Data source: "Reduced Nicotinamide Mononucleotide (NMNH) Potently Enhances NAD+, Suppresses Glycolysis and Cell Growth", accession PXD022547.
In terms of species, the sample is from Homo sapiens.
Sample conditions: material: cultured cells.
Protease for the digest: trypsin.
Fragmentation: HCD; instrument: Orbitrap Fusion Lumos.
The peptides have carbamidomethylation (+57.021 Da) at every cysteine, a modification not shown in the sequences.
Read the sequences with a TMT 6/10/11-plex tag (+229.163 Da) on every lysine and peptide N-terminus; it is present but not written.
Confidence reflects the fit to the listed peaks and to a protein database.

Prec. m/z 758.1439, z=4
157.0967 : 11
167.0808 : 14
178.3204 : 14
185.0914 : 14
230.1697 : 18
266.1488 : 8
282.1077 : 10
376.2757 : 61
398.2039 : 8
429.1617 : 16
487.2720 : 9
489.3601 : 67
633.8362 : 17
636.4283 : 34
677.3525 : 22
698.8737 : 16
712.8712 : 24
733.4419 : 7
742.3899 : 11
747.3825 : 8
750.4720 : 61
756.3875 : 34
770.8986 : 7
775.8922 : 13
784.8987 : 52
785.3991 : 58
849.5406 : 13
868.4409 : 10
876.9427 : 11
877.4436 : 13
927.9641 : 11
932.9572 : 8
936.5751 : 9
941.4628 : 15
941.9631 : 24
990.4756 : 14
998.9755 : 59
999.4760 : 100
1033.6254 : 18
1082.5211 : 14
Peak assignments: y(1) at 376.2757, y(2) at 489.3601, y(3) at 636.4283, y(4) at 750.4720, y(5) at 849.5406, y(6) at 936.5751, y(7) at 1033.6254, b(3) at 487.2720, b(11)++ at 633.8362, b(12)++ at 677.3525, b(13)++ at 712.8712, b(14)++ at 756.3875, b(15)++ at 784.8987, b(17)++ at 876.9427, b(18)++ at 941.4628, b(19)++ at 998.9755, y(4)-NH3 at 733.4419, b(14)-H2O++ at 747.3825, b(15)-H2O++ at 775.8922, b(18)-NH3++ at 932.9572, internal PS-CO at 157.0967, internal PS-H2O at 167.0808, internal PS at 185.0914, internal PSVN at 398.2039, internal PSED at 429.1617, cleaved tag at 230.1697, b(15)++ 13C at 785.3991, b(17)++ 13C at 877.4436, b(18)++ 13C at 941.9631, b(19)++ 13C at 999.4760
Leading candidate: AGEARPGPTAESASGPSEDPSVNFLK, near certain, 99%
Modified residues: only the fixed ones; Formula: C125[13C]8H211N33[15N]2O45; Matched intensity: 88%; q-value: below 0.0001; Order not shown by the fragments: A1-E3, A4-E11, P16-S17